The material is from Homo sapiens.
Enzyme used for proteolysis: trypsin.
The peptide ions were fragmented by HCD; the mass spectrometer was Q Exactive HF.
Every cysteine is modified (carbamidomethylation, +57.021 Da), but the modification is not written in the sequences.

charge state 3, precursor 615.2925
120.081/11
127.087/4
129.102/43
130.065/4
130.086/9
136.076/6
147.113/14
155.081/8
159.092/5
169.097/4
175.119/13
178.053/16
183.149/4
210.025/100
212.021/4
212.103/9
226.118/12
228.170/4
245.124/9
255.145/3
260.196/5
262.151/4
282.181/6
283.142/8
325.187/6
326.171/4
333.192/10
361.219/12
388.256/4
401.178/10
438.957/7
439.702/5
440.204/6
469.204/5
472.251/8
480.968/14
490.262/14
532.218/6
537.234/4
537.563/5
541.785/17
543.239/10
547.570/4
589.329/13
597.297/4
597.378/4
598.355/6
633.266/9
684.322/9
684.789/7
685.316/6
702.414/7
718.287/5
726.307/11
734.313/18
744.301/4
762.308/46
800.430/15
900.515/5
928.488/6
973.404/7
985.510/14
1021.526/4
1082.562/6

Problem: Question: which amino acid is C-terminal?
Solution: K = lysine.

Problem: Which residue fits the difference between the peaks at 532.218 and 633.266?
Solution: Peak-to-peak difference 101.048; matches threonine (T), residue mass 101.048.

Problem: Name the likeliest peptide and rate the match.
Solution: REDMTEPGGAGEPALWK
Chance of being right: 99%
Other candidates: none

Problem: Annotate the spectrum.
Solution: [(147.113, "y1"), (333.192, "y2"), (800.430, "y7"), (928.488, "y9"), (985.510, "y10"), (1082.562, "y11"), (541.785, "y11²⁺"), (401.178, "b3"), (532.218, "b4"), (633.266, "b5"), (762.308, "b6"), (973.404, "b9"), (129.102, "y1-H2O"), (130.086, "y1-NH3"), (597.297, "y12-H2O²⁺"), (744.301, "b6-H2O"), (734.313, "a6"), (212.103, "internal-PGG"), (282.181, "internal-PAL"), (283.142, "internal-PGGA"), (469.204, "internal-PGGAGE"), (159.092, "immonium W")]

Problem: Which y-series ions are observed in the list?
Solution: y1, y2, y7, y9, y10 and y11.

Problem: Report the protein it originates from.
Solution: Tudor and KH domain-containing protein (TDRKH, Q9Y2W6), residues 222 to 238.

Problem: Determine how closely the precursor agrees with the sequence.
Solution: We calculate m/z 615.2930, so the error is -0.7 ppm.